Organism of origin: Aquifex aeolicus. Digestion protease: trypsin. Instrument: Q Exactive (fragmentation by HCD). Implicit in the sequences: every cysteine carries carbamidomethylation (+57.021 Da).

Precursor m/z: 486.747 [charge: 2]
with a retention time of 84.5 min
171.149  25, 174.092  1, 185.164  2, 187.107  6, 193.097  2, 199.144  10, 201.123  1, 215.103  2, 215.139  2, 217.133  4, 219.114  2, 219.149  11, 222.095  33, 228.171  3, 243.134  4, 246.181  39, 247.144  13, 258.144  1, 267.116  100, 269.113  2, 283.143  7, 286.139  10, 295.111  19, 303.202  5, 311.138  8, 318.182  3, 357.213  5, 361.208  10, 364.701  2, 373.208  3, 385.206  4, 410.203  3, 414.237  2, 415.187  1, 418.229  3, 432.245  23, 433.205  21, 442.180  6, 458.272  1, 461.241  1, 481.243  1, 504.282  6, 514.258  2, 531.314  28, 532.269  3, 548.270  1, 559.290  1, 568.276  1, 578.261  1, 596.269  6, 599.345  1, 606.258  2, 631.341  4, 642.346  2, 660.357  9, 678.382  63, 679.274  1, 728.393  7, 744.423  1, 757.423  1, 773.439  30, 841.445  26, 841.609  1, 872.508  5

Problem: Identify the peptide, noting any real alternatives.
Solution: MYFVADVK
P(correct): 99%

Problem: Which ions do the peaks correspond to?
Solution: 246.181 y2, 361.208 y3, 432.245 y4, 531.314 y5, 678.382 y6, 841.445 y7, 295.111 b2, 442.180 b3, 228.171 y2-H2O, 414.237 y4-H2O, 267.116 a2, 187.107 DV-CO internal, 215.103 DV internal, 219.149 FV-CO internal, 247.144 FV internal, 283.143 YF-CO internal, 286.139 VAD internal, 311.138 YF internal, 318.182 FVA internal, 385.206 VADV internal, 433.205 FVAD internal, 481.243 YFVA internal

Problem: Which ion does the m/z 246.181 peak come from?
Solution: Identity of m/z 246.181: y2 - the last 2 residues (VK), charge 1+.